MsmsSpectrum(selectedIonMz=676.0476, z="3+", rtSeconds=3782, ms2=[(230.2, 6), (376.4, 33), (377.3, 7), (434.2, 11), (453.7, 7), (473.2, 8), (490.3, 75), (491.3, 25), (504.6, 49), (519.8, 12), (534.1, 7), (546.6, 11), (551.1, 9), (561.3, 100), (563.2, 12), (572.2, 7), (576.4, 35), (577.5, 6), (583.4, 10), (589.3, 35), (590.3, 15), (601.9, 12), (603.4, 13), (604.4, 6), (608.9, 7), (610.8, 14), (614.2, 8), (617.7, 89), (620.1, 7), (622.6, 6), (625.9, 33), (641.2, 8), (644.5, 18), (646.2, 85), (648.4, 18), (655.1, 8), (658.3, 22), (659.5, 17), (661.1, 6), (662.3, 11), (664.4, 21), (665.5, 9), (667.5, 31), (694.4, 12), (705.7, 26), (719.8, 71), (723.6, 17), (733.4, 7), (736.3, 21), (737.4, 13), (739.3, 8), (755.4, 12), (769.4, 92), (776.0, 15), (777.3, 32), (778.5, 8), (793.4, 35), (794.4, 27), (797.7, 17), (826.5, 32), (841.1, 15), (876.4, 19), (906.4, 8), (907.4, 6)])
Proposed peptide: [+229.1629]-PHWNDGAILGFVNK[+229.1629] - 0.99
PTMs: a TMT 6/10/11-plex tag on the N-terminus and a TMT 6/10/11-plex tag on K14
Formula: C89[13C]8H146N22[15N]2O23
Calculated monoisotopic mass: 2025.1202 Da
Error: +0.4 ppm
Intensity explained: 54%
Backbone bonds with an ion: 7 of 13
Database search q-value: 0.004
Observed mass: 2025.121 Da
Residues the ladder does not order: P1-A7
Fragment ions: 376.4 -> y1 | 377.3 -> y1 M+1 | 453.7 -> y6(2+) | 473.2 -> y2-NH3 | 490.3 -> y2 | 491.3 -> y2 M+1 | 504.6 -> b7(2+) | 561.3 -> b8(2+) | 589.3 -> y3 | 590.3 -> y3 M+1 | 617.7 -> b9(2+) | 646.2 -> b10(2+) | 719.8 -> b11(2+) | 736.3 -> y4 | 737.4 -> y4 M+1 | 769.4 -> b12(2+) | 793.4 -> y5 | 906.4 -> y6 | 907.4 -> y6 M+1

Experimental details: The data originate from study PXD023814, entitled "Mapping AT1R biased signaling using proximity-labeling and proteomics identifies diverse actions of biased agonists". The sample was prepared from Homo sapiens. Experimental condition: material: cells (streptavidin-enriched proximity-labeled proteins); genotype: doxycycline-inducible AT1R-APEX overexpression; extract: biotin-streptavidin enrichment; method: TMT multiplexed labeling, Orbitrap. Enzyme: trypsin. MS2 fragmentation method: CID. Fragment m/z values are accurate only to about 0.5.